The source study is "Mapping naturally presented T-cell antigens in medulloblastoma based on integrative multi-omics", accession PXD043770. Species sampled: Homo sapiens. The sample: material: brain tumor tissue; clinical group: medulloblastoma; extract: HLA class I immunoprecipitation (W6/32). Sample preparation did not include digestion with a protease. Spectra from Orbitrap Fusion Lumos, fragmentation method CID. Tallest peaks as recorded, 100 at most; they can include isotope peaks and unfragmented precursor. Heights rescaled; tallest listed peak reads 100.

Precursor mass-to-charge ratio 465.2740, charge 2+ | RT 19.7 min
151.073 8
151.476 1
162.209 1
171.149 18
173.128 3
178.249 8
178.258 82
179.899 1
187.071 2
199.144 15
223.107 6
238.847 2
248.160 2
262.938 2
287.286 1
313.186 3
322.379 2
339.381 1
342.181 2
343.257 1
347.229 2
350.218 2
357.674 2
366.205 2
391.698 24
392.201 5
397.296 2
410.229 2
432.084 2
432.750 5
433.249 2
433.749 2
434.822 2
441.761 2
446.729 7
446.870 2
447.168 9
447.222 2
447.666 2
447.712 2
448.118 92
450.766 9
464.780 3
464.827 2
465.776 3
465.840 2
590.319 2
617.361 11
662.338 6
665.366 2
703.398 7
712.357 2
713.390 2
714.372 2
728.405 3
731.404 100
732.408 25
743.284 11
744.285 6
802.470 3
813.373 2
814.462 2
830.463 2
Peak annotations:
248.160  y2 +TK
347.229  y3 +V
617.361  y6 +GNV
731.404  y7 +N
366.205  y7++
199.144  b2 +VV
313.186  b3 +N
713.390  y7-H2O
714.372  y7-NH3
665.366  b7-NH3
171.149  a2
732.408  y7 isotope
Possible identities:
#1 VVNGNVVTK 0.99
PTMs: none; Monoisotopic mass: 928.5342 Da; Matched intensity: 34%; Bonds covered: 4 of 8; Protein match: Receptor-type tyrosine-protein phosphatase O (PTPRO, Q16827); Location: 99-107; Precursor neutral mass: 928.533 Da; Residues the ladder does not order: G4-V6, T8-K9